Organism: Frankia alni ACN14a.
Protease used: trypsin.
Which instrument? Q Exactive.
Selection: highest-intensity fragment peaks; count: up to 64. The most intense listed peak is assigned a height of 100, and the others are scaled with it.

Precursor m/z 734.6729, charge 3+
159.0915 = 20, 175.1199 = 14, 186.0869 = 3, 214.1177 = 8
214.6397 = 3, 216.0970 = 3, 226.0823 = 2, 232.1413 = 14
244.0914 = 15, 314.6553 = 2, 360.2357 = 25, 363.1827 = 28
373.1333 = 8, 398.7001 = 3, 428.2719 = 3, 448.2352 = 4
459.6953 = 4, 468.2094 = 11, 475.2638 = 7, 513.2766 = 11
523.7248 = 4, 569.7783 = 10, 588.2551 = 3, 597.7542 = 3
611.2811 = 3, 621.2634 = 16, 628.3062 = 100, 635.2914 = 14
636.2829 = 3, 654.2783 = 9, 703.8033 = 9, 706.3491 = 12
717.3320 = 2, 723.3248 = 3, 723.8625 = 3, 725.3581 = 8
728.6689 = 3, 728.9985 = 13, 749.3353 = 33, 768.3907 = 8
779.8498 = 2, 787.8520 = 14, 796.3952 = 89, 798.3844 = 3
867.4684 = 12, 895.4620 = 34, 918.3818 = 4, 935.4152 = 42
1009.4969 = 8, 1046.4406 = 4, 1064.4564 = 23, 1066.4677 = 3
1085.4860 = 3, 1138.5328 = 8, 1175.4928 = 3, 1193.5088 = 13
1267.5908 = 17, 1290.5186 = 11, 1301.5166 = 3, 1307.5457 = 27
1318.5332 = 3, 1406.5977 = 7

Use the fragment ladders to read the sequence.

Since the precursor at m/z 734.6729 has charge 3+, its neutral mass is 2200.997 Da.

From the C-terminus, the y series, with water plus one proton (19.018) as its origin:
y1 175.1199: +156.1021 = R
y2 232.1413: +57.0214 = G
y3 360.2357: +128.0944 = K
y4 475.2638: +115.0281 = D
y5 635.2914: +160.0276 = C(+57.02)
y6 749.3353: +114.0439 = N
y7 935.4152: +186.0799 = W
y8 1064.4564: +129.0412 = E
y9 1193.5088: +129.0524 = E
y10 1307.5457: +114.0369 = N
y11 1406.5977: +99.0520 = V
Between the last y ion and the whole peptide (MH+): 795.41 = an unresolved gap

We read the b series from the N-terminus, starting from a proton (1.007):
b 513.2766: +512.2693 = an unresolved gap
b 628.3062: +115.0296 = D
b 725.3581: +97.0519 = P
b 796.3952: +71.0371 = A
b 895.4620: +99.0668 = V
b 1009.4969: +114.0349 = N
b 1138.5328: +129.0359 = E
b 1267.5908: +129.0580 = E

Putting the steps together: (512.2693 Da)DPAVNEEWNC[Carbamidomethyl]DKGR. This is not a full sequence.

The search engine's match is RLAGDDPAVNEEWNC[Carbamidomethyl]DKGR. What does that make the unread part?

Gap 512.2693 -> RLAGD (512.271)
Peptide mass: 2200.992 Da (calculated).

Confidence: very high, 99%
Fragment assignments:
- 159.0915: imm. W
- 175.1199: y1
- 214.1177: internal VN
- 216.0970: internal NE-CO
- 226.0823: internal NE-H2O
- 232.1413: y2
- 244.0914: internal NE
- 314.6553: b6 2+
- 360.2357: y3
- 363.1827: b7 2+
- 373.1333: internal NEE
- 398.7001: b8 2+
- 448.2352: b9 2+
- 459.6953: y7-NH3 2+
- 468.2094: y7 2+
- 475.2638: y4
- 513.2766: b5
- 523.7248: y8-H2O 2+
- 569.7783: b11 2+
- 588.2551: y9-H2O 2+
- 611.2811: b6-NH3
- 621.2634: y16 3+
- 628.3062: b6
- 635.2914: y5
- 654.2783: y10 2+
- 703.8033: y11 2+
- 725.3581: b7
- 728.6689: precursor-H2O 3+
- 728.9985: precursor-NH3 3+
- 749.3353: y6
- 787.8520: y13 2+
- 796.3952: b8
- 867.4684: a9
- 895.4620: b9
- 918.3818: y7-NH3
- 935.4152: y7
- 1009.4969: b10
- 1046.4406: y8-H2O
- 1064.4564: y8
- 1138.5328: b11
- 1175.4928: y9-H2O
- 1193.5088: y9
- 1267.5908: b12
- 1290.5186: y10-NH3
- 1307.5457: y10
- 1406.5977: y11